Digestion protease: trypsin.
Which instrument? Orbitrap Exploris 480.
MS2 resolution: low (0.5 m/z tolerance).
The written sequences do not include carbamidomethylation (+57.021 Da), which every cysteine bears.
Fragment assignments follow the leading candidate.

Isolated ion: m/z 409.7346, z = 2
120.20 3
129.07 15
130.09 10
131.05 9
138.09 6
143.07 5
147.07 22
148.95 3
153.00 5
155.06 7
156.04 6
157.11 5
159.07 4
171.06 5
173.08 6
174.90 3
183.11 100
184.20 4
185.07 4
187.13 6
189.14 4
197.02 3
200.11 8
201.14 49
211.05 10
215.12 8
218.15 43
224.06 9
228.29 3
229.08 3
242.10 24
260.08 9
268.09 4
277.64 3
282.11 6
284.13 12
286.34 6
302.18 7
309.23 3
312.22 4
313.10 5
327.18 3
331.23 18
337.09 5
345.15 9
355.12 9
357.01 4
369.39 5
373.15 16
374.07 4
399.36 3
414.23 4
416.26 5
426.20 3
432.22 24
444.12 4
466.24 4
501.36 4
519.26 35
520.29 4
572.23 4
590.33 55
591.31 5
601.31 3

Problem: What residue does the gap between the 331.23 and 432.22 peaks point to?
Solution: They sit 100.99 apart, and that matches threonine (T) (residue mass 101.05).

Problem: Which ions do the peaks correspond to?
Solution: y1 at 147.07; y2 at 218.15; y3 at 331.23; y4 at 432.22; y5 at 519.26; y5(2+) at 260.08; y6 at 590.33; y7(2+) at 345.15; b2 at 229.08; b6 at 601.31; y1-H2O at 129.07; y2-H2O at 200.11; y4-H2O at 414.23; b2-H2O at 211.05; b3-H2O at 282.11; a2 at 201.14; y5 13C at 520.29; y6 13C at 591.31

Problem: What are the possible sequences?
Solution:
1. EVASTLAK [99%]